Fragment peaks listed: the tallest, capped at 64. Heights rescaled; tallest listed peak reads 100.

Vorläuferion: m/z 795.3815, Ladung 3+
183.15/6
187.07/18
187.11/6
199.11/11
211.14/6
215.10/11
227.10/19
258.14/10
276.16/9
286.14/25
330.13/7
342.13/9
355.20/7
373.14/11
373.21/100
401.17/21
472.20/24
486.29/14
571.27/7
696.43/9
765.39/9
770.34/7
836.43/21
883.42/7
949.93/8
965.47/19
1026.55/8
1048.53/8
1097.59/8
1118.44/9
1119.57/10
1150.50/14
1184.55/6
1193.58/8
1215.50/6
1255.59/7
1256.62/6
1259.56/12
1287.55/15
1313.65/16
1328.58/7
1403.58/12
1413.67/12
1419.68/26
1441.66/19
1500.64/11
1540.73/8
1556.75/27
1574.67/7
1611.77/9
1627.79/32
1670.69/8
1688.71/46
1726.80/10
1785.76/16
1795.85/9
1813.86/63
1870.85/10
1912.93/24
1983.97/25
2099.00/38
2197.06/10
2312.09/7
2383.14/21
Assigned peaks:
m/z 276.16: y_2 +EK
m/z 373.21: y_3 +P
m/z 187.11: y_3++
m/z 486.29: y_4 +L
m/z 696.43: y_6 +PL
m/z 1048.53: y_9 +SE[+21.9819]N
m/z 1119.57: y_10 +A
m/z 1256.62: y_11 +H
m/z 1313.65: y_12 +G
m/z 1556.75: y_14 +GW
m/z 1627.79: y_15 +A
m/z 1813.86: y_16 +W
m/z 1912.93: y_17 +V
m/z 1983.97: y_18 +A
m/z 2099.00: y_19 +D
m/z 187.07: b_2 +AD
m/z 286.14: b_3 +V
m/z 401.17: b_4 +D
m/z 472.20: b_5 +A
m/z 571.27: b_6 +V
m/z 1574.67: b_15
m/z 1688.71: b_16 +N
m/z 1785.76: b_17 +P
m/z 949.93: b_18++ +L
m/z 355.20: y_3-H2O
m/z 1795.85: y_16-H2O
m/z 1670.69: b_16-H2O
m/z 258.14: a_3
m/z 183.15: int PL-CO
m/z 199.11: int PE-CO
m/z 211.14: int PL
m/z 215.10: int DV
m/z 227.10: int PE
m/z 330.13: int DVD
Best candidate: ADVDAVWAGWGHASENPLLPEK plus a sodium ion in place of a proton (+21.982 Da), site not determined (90%)
Measured neutral mass: 2383.123 Da

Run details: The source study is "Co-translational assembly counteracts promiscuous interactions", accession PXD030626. The sample was taken from Saccharomyces cerevisiae. The sample: material: affinity pull-down eluate. Protease for the digest: trypsin. Acquisition instrument: Orbitrap Fusion Lumos. These are deconvoluted peaks, so an ion of higher charge, the precursor included, can appear at its 1+ m/z.